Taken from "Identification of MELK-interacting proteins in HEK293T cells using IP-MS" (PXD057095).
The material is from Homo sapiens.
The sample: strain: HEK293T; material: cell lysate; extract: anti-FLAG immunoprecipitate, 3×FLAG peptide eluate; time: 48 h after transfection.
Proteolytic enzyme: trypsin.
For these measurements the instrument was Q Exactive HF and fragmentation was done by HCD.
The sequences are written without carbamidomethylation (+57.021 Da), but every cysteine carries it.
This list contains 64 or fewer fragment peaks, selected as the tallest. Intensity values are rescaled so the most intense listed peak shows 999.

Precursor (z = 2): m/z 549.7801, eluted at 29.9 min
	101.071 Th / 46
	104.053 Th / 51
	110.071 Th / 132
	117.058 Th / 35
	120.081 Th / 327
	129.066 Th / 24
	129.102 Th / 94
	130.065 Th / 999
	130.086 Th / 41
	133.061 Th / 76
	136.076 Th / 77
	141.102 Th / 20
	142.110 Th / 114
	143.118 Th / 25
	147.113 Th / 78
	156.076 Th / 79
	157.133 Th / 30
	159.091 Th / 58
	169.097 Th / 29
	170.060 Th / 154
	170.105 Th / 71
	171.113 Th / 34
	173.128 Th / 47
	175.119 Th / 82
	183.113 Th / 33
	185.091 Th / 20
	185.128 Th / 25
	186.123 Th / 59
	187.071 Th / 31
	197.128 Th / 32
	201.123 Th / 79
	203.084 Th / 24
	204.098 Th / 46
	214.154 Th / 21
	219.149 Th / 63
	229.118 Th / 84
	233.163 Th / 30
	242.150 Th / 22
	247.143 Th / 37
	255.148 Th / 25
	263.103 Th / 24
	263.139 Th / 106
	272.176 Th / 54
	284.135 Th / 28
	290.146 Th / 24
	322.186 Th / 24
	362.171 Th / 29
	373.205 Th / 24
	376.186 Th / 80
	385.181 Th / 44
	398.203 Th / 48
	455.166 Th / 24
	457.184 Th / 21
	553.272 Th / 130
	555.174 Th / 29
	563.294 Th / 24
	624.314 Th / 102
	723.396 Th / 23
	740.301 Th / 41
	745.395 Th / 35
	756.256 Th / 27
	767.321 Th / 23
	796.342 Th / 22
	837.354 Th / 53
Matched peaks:
156.076  y1 +H
284.135  y3 +GA
385.181  y4 +T
553.272  y6 +PA
624.314  y7 +A
229.118  b2 +LD
376.186  b3 +F
201.123  a2
362.171  internal DFV
398.203  internal PATGA
110.071  H immonium
120.081  F immonium
ID: LDFVAPATGAH
Confidence in the match: 99%
Mods: none
Monoisotopic mass: 1097.5506 Da
Precursor error: -4.5 ppm
Share of listed intensity explained: 26%
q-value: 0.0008
From protein: U5 small nuclear ribonucleoprotein 200 kDa helicase (SNRNP200, O75643)
Protein positions: 2092-2102
Protein's organism: Homo sapiens
Precursor neutral mass: 1097.546 Da
Termini: one end was not made by the enzyme
Order taken from the database: L1-D2, P6-A7, G9-A10